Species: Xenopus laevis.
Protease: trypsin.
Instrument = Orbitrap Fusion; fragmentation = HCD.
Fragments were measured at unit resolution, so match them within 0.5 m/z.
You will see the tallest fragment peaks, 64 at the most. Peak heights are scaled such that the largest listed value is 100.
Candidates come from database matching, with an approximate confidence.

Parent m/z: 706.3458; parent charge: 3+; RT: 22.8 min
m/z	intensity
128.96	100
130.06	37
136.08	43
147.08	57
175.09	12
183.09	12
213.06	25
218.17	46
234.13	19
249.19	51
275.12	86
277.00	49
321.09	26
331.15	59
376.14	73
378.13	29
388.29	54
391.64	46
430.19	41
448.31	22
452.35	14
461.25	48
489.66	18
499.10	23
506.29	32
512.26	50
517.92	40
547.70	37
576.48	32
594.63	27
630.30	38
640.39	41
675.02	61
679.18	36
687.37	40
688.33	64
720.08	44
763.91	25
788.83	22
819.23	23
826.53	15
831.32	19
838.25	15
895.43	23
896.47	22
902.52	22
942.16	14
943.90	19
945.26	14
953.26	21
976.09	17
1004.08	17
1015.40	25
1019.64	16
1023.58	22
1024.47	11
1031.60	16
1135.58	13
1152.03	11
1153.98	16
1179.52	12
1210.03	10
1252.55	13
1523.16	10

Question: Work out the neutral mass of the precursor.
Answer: 2116.016 Da, from (m/z − 1.00728) × 3.

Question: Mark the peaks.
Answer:
- y1 +R, 175.09
- y6²⁺, 391.64
- y7 +L, 895.43
- y7²⁺, 448.31
- y8 +K, 1023.58
- y8²⁺, 512.26
- y9²⁺ +Q, 576.48
- y10 +T, 1252.55
- y12³⁺ +EI, 499.10
- y16²⁺, 1015.40
- b9²⁺, 547.70
- y15-H2O²⁺, 942.16
- immonium Y, 136.08
- y8+i, 1024.47

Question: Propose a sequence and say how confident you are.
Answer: SEDYKEITQKLSFPM(ox)ER (prob. 95%)